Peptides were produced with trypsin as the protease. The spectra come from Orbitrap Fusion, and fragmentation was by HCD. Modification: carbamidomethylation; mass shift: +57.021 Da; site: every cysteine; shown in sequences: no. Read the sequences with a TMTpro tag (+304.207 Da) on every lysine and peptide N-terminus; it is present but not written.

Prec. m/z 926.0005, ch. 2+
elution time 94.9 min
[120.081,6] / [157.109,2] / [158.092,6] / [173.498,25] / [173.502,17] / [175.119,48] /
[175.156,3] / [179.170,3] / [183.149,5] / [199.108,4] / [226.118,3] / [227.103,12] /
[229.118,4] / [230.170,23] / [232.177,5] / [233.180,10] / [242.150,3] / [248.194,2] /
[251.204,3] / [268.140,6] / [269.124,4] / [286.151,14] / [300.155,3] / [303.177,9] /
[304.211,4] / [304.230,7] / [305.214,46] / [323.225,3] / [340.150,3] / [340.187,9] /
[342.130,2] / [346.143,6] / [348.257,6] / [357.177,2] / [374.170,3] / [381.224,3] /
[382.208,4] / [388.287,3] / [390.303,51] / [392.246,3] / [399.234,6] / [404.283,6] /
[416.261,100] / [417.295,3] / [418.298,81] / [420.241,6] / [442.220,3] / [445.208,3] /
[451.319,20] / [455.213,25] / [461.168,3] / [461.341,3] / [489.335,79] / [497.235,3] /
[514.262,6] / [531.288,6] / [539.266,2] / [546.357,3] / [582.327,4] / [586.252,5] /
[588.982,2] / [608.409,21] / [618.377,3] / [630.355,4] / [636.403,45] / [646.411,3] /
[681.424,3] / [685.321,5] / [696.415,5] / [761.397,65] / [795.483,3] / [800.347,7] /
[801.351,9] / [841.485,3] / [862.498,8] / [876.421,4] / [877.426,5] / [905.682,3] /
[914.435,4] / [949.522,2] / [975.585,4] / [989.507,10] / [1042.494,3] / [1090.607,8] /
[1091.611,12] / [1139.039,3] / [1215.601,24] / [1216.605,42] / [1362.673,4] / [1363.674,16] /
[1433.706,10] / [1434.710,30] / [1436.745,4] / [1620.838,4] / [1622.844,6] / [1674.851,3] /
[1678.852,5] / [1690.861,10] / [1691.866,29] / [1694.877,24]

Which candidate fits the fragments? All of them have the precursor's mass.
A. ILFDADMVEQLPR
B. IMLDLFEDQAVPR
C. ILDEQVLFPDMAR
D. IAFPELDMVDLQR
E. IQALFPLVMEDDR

Answer: D
The b and y ion matches total 3 for A, 3 for B, 4 for C, 17 for D and 4 for E.

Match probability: 99%
Assigned peaks:
y1	175.119
y2	303.177
y3	416.261
y4	531.288
y5	630.355
y6	761.397
y7	876.421
y8	989.507
y10	1215.601
y11	1362.673
y12	1433.706
b1	418.298
b2	489.335
b3	636.403
b5	862.498
b6	975.585
b7	1090.607
y1-H2O	157.109
y1-NH3	158.092
y2-NH3	286.151
y3-NH3	399.234
y4-NH3	514.262
a1	390.303
a2	461.341
a3	608.409
int(PE-CO)	199.108
int(PE)	227.103
int(LD)	229.118
int(LQ)	242.150
int(PEL)	340.187
int(DMV)	346.143
int(DLQ)	357.177
int(FPE)	374.170
int(AFPE)	445.208
int(PELD)	455.213
int(DMVD)	461.168
int(PELDM)	586.252
int(PELDMV)	685.321
F immonium	120.081
tag ion	305.214